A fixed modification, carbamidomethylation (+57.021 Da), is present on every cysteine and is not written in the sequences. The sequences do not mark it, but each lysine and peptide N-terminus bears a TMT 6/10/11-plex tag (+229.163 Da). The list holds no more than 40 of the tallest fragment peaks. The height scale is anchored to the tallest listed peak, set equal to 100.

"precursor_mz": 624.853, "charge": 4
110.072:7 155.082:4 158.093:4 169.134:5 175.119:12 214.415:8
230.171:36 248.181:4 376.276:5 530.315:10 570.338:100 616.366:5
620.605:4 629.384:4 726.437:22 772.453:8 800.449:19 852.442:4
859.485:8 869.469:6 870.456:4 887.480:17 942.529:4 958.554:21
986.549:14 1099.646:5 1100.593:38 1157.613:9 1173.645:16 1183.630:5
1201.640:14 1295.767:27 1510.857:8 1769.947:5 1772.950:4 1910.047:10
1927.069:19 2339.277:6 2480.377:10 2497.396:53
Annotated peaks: 155.082 is int(PG) | 158.093 is y1-NH3 | 175.119 is y1 | 230.171 is tag ion | 530.315 is int(GKD) | 570.338 is y6 | 629.384 is int(VGKD) | 726.437 is int(PVGKD) | 772.453 is a5 | 800.449 is b5 | 859.485 is a6 | 869.469 is b6-H2O | 870.456 is b6-NH3 | 887.480 is b6 | 958.554 is a7 | 986.549 is b7 | 1099.646 is y9 | 1100.593 is b8 | 1173.645 is a9 | 1183.630 is b9-H2O | 1201.640 is b9 | 1295.767 is y11 | 1510.857 is y13 | 1910.047 is b14-NH3 | 1927.069 is b14
Peptide call: RSPTESVNTPVGKDPGLAGR
Estimated confidence: 0.90
Next best: none in contention
Molecular formula: C101[13C]8H184N30[15N]2O34
Calculated monoisotopic mass: 2495.3862 Da
Explained intensity: 76%
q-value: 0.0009
Precursor neutral mass: 2495.383 Da
Order not fixed by the main ion series: R1-E5, P10-V11, G12-D14, P15-G19

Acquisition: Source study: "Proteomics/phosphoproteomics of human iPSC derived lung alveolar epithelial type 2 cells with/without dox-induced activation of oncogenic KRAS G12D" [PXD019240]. Source organism: Homo sapiens. Recorded for this sample: strain: iPSC line with NKX2-1 GFP and SFTPC tdTomato reporters; material: iPSC-derived alveolar epithelial type 2 cells; genotype: doxycycline-inducible KRAS G12D in AAVS1; extract: whole proteome; tmt mix: doxycycline vs vehicle. Peptides were generated by digestion with trypsin. Note that the instrument was Q Exactive HF-X. These are deconvoluted peaks, so an ion of higher charge, the precursor included, can appear at its 1+ m/z.